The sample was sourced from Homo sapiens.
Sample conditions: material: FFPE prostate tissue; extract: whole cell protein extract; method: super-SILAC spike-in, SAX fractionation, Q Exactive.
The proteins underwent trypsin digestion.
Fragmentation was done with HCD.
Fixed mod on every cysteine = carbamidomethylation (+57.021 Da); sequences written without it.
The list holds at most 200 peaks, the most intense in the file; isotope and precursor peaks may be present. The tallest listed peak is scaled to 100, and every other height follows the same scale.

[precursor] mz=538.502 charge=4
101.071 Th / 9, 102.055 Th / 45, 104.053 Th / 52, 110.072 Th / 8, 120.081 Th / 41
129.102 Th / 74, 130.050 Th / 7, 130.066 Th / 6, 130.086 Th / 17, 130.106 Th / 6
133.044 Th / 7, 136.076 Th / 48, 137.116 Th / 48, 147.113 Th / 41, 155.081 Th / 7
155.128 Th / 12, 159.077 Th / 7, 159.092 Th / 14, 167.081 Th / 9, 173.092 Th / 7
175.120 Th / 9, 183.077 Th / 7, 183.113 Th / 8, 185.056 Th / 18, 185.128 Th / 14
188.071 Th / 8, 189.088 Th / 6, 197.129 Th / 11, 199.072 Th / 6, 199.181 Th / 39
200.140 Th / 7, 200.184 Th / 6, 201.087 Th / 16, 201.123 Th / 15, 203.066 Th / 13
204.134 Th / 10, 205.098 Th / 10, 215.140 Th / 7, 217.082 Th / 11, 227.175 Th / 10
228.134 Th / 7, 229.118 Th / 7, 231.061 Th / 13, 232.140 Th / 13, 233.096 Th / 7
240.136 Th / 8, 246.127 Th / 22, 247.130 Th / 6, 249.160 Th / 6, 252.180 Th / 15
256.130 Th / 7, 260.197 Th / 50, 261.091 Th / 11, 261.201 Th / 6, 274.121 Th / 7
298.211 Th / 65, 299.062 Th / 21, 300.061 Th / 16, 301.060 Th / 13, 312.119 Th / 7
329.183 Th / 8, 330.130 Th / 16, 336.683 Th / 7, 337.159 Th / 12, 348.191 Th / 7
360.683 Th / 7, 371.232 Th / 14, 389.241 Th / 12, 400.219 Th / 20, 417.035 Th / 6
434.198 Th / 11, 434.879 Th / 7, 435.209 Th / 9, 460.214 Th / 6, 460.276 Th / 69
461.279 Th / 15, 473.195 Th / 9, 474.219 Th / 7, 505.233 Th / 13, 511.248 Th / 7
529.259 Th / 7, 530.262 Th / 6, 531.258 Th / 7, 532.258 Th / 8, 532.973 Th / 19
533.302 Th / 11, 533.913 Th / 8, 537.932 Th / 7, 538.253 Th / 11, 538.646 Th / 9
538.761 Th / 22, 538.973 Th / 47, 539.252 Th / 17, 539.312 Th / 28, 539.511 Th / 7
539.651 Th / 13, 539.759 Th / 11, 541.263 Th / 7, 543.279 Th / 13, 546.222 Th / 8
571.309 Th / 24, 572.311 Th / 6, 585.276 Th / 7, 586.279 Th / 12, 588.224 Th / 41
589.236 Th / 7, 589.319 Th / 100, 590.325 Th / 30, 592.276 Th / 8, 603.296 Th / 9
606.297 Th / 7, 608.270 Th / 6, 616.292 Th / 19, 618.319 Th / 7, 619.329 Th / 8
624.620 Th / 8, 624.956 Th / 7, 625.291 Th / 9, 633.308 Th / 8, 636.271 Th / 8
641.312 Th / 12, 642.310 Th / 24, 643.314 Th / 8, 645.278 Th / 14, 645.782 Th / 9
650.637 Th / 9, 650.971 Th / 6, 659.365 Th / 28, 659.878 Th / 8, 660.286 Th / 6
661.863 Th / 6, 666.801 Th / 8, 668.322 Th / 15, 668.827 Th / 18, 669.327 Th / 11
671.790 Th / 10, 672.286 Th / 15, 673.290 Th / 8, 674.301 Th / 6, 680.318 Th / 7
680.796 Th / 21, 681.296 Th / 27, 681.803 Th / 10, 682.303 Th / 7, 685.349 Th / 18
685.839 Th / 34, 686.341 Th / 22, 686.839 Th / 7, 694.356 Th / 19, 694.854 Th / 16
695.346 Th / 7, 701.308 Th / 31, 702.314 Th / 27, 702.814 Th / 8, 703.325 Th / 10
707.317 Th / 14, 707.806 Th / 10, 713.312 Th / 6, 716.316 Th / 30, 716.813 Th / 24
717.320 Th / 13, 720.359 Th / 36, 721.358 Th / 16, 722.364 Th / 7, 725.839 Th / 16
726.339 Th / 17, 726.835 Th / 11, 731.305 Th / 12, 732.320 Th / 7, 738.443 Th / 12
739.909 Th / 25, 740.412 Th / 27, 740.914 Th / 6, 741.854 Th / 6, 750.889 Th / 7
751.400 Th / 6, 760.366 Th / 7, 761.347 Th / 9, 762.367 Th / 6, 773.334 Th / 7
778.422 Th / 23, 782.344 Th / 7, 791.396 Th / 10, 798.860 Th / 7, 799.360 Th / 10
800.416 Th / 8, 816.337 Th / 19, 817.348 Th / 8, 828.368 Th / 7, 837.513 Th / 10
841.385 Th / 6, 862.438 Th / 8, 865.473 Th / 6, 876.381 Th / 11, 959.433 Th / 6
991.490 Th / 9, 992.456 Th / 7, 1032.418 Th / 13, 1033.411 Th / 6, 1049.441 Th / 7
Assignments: y1 147.113, y2 260.197, y3 389.241, y4 460.276, y5 589.319, y6 720.359, y6++ 360.683, y7 791.396, y8 862.438, y12++ 668.322, y13++ 725.839, b2 231.061, b4 473.195, b5 588.224, b6 701.308, b7 816.337, b9 1032.418, b11++ 645.278, b12++ 680.796, b13++ 716.316, y1-H2O 129.102, y1-NH3 130.086, y3-H2O 371.232, y5-H2O 571.309, y11-NH3++ 616.292, b11-H2O++ 636.271, b12-H2O++ 671.790, b12-NH3++ 672.286, b13-NH3++ 707.806, a2 203.066, internal AAM 274.121, internal EAE-H2O 312.119, internal KEA 329.183, internal EAE 330.130, internal KEAA 400.219, internal SEKE 474.219, E immonium 102.055, M immonium 104.053, y2 iso1 261.201, y4 iso1 461.279, y5-H2O iso1 572.311, y5 iso1 590.325, b11++ iso1 645.782, y12++ iso1 668.827, y12++ iso2 669.327, b12++ iso1 681.296, b12++ iso2 681.803, b12++ iso3 682.303, b6 iso1 702.314, b13++ iso1 716.813, b13++ iso2 717.320, y6 iso1 721.358, y6 iso2 722.364, y13++ iso1 726.339, y13++ iso2 726.835
Peptide: DDNKDIDSEKEAAMEAEIK (0.99)
Modifications: none; Molecular formula: C87H143N23O38S; Theoretical neutral mass: 2149.9685 Da; Explained intensity: 41%; Protein: Transcription elongation regulator 1 (TCERG1, O14776); Position in protein: 631-649; Protein's organism: Homo sapiens